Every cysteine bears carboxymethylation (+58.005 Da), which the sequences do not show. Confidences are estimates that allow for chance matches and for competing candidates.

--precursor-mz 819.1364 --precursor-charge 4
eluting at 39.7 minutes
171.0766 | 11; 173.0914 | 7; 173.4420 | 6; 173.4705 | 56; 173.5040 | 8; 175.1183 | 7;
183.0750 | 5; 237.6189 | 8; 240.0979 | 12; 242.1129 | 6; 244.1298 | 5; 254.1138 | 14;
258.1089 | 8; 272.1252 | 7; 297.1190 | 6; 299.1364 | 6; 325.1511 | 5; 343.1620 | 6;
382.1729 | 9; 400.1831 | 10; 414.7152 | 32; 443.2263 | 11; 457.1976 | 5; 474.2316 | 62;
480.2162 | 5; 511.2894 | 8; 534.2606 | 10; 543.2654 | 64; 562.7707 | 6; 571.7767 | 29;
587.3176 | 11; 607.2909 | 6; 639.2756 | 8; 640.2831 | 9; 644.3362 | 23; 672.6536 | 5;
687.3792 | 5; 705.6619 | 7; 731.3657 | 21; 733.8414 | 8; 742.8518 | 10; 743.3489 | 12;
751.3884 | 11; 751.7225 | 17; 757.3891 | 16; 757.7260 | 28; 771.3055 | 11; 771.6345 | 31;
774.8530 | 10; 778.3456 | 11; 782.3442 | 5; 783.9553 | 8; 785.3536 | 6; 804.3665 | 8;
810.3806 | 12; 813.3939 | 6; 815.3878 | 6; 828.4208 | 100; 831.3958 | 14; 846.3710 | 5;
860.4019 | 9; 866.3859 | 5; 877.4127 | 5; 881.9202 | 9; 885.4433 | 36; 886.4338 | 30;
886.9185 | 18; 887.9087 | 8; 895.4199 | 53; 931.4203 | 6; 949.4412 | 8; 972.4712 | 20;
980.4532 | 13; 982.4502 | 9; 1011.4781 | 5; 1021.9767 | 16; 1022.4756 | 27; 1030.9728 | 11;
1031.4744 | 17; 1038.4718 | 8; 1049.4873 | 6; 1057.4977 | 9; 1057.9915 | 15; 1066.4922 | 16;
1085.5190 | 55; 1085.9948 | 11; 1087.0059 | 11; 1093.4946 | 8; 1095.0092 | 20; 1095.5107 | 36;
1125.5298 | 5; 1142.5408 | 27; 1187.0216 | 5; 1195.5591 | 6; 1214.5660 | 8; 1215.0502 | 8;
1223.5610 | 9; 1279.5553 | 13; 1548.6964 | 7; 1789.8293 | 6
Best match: GP[+15.9949]SGPP[+15.9949]GPDGNKGEP[+15.9949]GVLGAP[+15.9949]GTAGP[+15.9949]SGPSGLP[+15.9949]GER (prob. 0.65); none of these (prob. 0.35)
Observed mass: 3272.516 Da
Fragment matches: {"y8": 828.4208, "y11++": 543.2654, "y4": 474.2316, "y11": 1085.5190, "b20++": 895.4199, "y9": 885.4433, "b25++ iso1": 1095.5107, "y8++": 414.7152, "y12++": 571.7767, "b23-NH3++": 1022.4756, "y12": 1142.5408, "y6": 644.3362, "y7": 731.3657, "y10": 972.4712, "b25++": 1095.0092, "b20-NH3++": 886.9185, "b23++ iso1": 1031.4744, "b23-H2O++": 1021.9767, "b24++": 1066.4922, "b24-NH3++": 1057.9915, "int. P[+15.9949]GT-H2O": 254.1138, "b18++": 831.3958, "b22++": 980.4532, "b14": 1279.5553, "y16++ iso1": 743.3489, "b3-H2O": 240.0979, "y5": 587.3176, "y9++": 443.2263, "b23++": 1030.9728, "b25-H2O++": 1085.9948, "b2": 171.0766, "y11-H2O++": 534.2606, "y16++": 742.8518, "b17++": 774.8530, "int. P[+15.9949]GTAG": 400.1831, "b24-H2O++": 1057.4977, "b28++": 1223.5610, "b14++": 640.2831, "b3": 258.1089, "b28-H2O++": 1214.5660, "b28-NH3++": 1215.0502, "y4++": 237.6189, "int. P[+15.9949]GVLGA": 511.2894, "y16-H2O++": 733.8414, "b12": 1093.4946, "int. P[+15.9949]GT": 272.1252, "y1": 175.1183, "b17": 1548.6964, "int. TA": 173.0914, "int. AP[+15.9949]GT": 343.1620, "b20": 1789.8293, "y12-H2O++": 562.7707, "y13-H2O": 1195.5591, "int. GAP[+15.9949]G": 299.1364, "int. SGP": 242.1129, "b4-H2O": 297.1190, "y13++": 607.2909, "int. GPP[+15.9949]G": 325.1511, "y12-NH3": 1125.5298, "y4-NH3": 457.1976}

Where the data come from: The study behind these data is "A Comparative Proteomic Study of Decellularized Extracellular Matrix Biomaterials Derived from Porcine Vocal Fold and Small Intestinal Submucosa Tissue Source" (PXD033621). The sample comes from Sus scrofa. Experimental condition: material: small intestinal submucosa; treatment: decellularized (commercial). Digestion of the proteins employed trypsin. Source instrument: Orbitrap Fusion.